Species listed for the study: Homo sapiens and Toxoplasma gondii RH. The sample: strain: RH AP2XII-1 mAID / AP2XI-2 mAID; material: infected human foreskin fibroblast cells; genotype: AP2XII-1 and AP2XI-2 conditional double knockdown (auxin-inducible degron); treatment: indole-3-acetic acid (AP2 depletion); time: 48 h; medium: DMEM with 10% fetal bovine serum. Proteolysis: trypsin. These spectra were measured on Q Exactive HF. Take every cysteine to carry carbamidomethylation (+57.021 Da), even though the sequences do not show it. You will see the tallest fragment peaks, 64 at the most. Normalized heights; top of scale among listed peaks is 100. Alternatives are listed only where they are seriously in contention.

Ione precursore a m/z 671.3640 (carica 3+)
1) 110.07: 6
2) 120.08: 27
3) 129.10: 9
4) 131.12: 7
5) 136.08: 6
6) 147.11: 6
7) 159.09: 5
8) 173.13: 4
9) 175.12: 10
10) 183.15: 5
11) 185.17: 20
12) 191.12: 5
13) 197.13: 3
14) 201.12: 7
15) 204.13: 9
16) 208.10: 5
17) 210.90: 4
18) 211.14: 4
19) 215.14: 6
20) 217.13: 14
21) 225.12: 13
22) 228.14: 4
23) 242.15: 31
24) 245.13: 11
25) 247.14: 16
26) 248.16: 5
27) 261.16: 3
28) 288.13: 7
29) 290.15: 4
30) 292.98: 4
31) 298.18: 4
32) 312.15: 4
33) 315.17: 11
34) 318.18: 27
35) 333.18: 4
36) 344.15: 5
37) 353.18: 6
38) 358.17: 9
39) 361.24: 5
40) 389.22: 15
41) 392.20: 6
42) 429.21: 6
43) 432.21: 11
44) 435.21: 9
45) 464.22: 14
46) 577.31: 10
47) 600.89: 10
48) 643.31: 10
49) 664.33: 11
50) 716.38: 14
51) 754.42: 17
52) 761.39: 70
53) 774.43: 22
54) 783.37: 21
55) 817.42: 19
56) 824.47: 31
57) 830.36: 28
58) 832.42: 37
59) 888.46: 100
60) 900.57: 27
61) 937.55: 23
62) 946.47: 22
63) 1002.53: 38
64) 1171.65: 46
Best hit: LQFVAFASFIATHM[Oxidation]AITK
Chance of being right: 0.90
Modified residues: oxidation on M14; Molecular formula: C95H146N22O24S; Intensity explained: 40%; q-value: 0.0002; Protein match: Uncharacterized protein (BN1205_089150, B9Q1K1); Taxon: Toxoplasma gondii; Observed mass: 2011.070 Da
Identified fragments:
m/z 110.07: imm(H)
m/z 120.08: imm(F)
m/z 129.10: y1-H2O
m/z 147.11: y1
m/z 225.12: b2-NH3
m/z 242.15: b2
m/z 248.16: y2
m/z 290.15: AFA internal
m/z 318.18: FVA internal
m/z 361.24: y3
m/z 389.22: b3
m/z 716.38: y6
m/z 817.42: y7
m/z 824.47: y8-CH4SO
m/z 888.46: y8
m/z 937.55: y9-CH4SO
m/z 1171.65: y11-CH4SO